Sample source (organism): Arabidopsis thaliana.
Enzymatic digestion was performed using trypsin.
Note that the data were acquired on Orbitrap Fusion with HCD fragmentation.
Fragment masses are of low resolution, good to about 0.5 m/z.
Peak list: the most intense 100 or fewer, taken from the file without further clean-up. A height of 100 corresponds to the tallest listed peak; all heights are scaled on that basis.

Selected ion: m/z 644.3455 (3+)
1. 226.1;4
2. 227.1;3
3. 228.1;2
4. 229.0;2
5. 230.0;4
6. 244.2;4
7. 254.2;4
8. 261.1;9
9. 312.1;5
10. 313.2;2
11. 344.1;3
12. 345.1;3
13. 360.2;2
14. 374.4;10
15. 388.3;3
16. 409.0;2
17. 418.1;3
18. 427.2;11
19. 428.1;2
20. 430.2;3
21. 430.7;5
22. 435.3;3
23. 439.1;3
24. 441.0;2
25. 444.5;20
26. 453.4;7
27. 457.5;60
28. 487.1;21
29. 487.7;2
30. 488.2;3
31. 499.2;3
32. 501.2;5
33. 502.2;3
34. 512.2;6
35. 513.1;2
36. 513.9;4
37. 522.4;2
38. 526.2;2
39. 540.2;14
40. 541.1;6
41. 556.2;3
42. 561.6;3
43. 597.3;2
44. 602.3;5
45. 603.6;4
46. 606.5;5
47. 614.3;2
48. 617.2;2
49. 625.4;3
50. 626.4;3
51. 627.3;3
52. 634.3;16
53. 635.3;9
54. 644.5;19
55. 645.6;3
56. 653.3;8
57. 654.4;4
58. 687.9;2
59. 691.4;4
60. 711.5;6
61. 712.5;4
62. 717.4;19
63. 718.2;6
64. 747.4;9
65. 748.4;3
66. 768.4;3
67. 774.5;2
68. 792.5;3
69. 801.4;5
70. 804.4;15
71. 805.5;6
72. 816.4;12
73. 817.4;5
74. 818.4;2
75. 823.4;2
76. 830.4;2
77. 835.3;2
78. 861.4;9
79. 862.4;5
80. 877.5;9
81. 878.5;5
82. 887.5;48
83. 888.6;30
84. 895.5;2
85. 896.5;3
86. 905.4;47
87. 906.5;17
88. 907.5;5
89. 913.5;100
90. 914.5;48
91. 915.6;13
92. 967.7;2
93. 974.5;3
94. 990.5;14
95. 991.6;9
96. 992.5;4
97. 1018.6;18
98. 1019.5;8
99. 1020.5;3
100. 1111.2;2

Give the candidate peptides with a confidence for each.
SRFGGELGTIPVDDLINK (99%)

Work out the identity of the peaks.
b2-H2O 226.1
y2 261.1
b7++ or y3 374.4
b4-H2O 430.2
y8++ 457.5
y5 602.3
b6 634.3
y6 717.4
y6 iso1 718.2
b7 747.4
b7 iso1 748.4
b8 804.4
b8 iso1 805.5
y7 816.4
y7 iso1 817.4
b9-H2O 887.5
b9-H2O iso1 888.6
y8-NH3 896.5
b9 905.4
b9 iso1 906.5
y8 913.5
y8 iso1 914.5
b10 1018.6
b10 iso1 1019.5

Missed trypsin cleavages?
missed=1; after R2.

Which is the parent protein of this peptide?
Threonine--tRNA ligase, chloroplastic/mitochondrial 2 (EMB2761, F4IFC5), residues 622 to 639.

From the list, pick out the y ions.
y2, y5, y6, y7 and y8.

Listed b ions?
b6, b7, b8, b9 and b10.